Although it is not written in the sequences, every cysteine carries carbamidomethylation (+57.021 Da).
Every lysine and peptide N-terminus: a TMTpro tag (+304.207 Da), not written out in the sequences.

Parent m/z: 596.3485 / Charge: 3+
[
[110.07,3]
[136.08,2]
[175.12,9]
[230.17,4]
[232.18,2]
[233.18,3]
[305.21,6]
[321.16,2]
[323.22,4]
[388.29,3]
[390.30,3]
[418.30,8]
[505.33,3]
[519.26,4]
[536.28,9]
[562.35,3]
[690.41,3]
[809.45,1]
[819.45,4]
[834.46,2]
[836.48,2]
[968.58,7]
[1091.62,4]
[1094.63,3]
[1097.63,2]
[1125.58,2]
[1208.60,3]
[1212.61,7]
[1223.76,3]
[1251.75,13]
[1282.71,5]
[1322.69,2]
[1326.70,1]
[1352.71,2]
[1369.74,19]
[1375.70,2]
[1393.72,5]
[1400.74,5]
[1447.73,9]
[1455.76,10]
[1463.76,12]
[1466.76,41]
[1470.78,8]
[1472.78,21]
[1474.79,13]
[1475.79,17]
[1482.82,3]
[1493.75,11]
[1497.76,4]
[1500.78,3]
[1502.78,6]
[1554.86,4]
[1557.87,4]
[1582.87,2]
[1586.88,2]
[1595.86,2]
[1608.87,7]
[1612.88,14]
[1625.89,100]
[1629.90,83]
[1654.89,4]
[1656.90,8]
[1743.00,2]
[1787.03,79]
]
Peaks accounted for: 175.12 (y1 +R), 536.28 (y4 +PTY), 968.58 (y5 +K), 1097.63 (y6 +E), 1282.71 (y8 +GQ), 1369.74 (y9 +S), 418.30 (b1 +I), 505.33 (b2 +S), 562.35 (b3 +G), 690.41 (b4 +Q), 819.45 (b5 +E), 1251.75 (b6 +K), 321.16 (y2-NH3), 519.26 (y4-NH3), 1352.71 (y9-NH3), 390.30 (a1), 1223.76 (a6), 1787.03 (parent), 136.08 (imm Y), 305.21 (intact tag)
Interpretation: ISGQEKPTYR - 0.99
PTMs: only the fixed ones
Elemental formula: C67[13C]14H133N17[15N]4O23
Calculated mass: 1786.0234 Da
Error: +0.1 ppm
Cleavages seen: 7 of 9
From protein: Protein piccolo (Pclo, Q9JKS6)
Protein positions: 2312-2321
Organism: Rattus norvegicus
Precursor neutral mass: 1786.024 Da

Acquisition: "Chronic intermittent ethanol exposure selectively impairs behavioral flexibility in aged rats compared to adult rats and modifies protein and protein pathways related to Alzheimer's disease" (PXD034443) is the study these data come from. Source organism: Rattus norvegicus. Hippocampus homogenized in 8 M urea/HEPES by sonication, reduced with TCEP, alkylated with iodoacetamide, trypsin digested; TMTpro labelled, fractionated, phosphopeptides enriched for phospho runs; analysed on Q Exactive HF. Experimental condition: material: hippocampus; time: aged (70 weeks old at start); tmt mix: ethanol gavage and water gavage rats; fraction: 9. The peptides come from proteins digested with trypsin. Instrument | Q Exactive HF.